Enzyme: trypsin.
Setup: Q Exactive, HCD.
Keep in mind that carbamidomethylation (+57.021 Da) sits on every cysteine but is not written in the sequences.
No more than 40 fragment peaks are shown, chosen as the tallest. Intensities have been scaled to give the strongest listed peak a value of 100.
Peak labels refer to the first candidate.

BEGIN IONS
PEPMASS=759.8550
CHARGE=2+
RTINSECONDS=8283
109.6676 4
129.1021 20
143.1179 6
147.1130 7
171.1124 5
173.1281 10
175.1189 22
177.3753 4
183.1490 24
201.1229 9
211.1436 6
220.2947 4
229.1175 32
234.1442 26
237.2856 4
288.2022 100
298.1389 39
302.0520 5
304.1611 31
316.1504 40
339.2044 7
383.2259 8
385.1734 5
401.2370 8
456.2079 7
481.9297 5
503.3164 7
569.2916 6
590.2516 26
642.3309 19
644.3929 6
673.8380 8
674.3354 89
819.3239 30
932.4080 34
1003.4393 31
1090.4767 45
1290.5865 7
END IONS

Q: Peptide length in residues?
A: Number of residues: 14.

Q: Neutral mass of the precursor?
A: 1517.695 Da, where the mass equals 2 times (m/z − 1.00728).

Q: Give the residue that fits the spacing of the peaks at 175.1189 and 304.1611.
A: Gap of 129.0422 observed, consistent with residue mass 129.0426 for glutamate (E).

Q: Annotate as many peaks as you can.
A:
y1+: 175.1189
a2+: 201.1229
b2+: 229.1175
b3-H2O+: 298.1389
y2+: 304.1611
b3+: 316.1504
b6-H2O+: 569.2916
y5+: 590.2516
y7+: 819.3239
y8+: 932.4080
y9+: 1003.4393
y10+: 1090.4767
y12+: 1290.5865

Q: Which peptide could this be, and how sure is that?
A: {"IDSLSALNDGNDER": 0.99}

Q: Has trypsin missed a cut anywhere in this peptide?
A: No.

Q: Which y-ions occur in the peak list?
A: y1, y2, y5, y7, y8, y9, y10 and y12.

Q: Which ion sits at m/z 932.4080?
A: m/z 932.4080 is identified as y8+, representing the last 8 residues (LNDGNDER), charge 1+.

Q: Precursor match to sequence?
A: From the calculated m/z, 759.8552, an error of -0.2 ppm follows.